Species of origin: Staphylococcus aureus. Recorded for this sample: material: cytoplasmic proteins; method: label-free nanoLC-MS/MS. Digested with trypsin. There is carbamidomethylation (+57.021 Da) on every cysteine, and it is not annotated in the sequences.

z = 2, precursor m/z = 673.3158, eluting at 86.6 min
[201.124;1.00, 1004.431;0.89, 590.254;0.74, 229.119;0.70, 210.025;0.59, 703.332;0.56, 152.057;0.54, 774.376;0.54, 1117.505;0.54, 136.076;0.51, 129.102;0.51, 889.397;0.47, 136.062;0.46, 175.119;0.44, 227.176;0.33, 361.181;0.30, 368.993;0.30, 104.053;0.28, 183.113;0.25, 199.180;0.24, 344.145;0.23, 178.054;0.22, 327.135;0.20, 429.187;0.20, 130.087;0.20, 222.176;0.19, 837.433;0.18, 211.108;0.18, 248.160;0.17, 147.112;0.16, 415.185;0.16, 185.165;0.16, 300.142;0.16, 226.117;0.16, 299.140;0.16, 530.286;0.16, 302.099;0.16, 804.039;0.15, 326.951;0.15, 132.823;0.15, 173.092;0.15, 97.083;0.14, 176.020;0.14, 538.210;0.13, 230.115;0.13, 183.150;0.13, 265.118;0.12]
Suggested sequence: EVIDDAINDADR
Confidence: confident, 99%
Formula: C54H88N16O24 | Matched intensity: 47% | Bond coverage: 8 of 11
Explained peaks: 175.119 y1+ | 201.124 a2+ | 211.108 b2-H2O+ | 229.119 b2+ | 302.099 internal-DDA | 344.145 internal-IDD | 361.181 y3+ | 415.185 internal-IDDA | 590.254 y5+ | 703.332 y6+ | 774.376 y7+ | 889.397 y8+ | 1004.431 y9+ | 1117.505 y10+